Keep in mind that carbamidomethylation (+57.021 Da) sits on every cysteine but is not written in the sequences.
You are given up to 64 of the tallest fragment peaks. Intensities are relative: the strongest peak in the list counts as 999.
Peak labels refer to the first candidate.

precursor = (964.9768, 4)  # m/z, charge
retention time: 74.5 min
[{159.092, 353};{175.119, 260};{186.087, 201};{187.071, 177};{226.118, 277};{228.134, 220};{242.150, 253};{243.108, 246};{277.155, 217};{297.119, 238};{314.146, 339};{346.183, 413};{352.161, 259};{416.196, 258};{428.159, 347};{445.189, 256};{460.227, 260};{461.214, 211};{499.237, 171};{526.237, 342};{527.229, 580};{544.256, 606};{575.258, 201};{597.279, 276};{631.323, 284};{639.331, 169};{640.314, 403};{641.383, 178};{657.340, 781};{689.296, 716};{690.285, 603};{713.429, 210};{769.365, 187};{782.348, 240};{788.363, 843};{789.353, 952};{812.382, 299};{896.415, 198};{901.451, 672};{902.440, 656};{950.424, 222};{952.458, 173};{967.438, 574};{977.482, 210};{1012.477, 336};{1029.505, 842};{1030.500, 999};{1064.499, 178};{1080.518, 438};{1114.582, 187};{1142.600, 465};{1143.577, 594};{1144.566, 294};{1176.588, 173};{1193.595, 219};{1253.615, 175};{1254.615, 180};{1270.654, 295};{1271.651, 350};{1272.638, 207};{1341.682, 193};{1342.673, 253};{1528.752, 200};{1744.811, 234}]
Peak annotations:
y9	1030.500
y7	788.363
b6	657.340
y6	689.296
y8	901.451
b5	544.256
y10	1143.577
b5-NH3	527.229
y3	346.183
b6-NH3	640.314
imm W	159.092
b4-NH3	428.159
b3	314.146
y9-H2O	1012.477
internal PQ	226.118
internal PQWNA	597.279
y4	460.227
y1	175.119
internal NAMV	416.196
b4	445.189
y12	1342.673
internal QI	242.150
b2	243.108
b3-NH3	297.119
y16	1744.811
internal LY	277.155
internal NA	186.087
y5	575.258
y11-NH3	1254.615
internal GE	187.071
b11	1253.615
b6-H2O	639.331
Sequence: QNAMVLPQWNANANAILYVTDGEAQIQ[Deamidated]IVNDNGNR selected as M+1, probability 55%; or QNAMVLPQWNANAN[Deamidated]AILYVTDGEAQIQIVNDNGNR selected as M+1, probability 15%; or something unlisted, probability 30%
Observed mass: 3855.878 Da (M+1 peak)

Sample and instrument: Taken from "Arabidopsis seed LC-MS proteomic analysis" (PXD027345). The sample derives from Arabidopsis thaliana. Experimental condition: strain: Columbia-0; material: germinating seeds; genotype: wild type; extract: total protein, chloroform/methanol precipitation, tryptic digest. Digestion: trypsin. MS instrument: Q Exactive HF | fragmentation: HCD.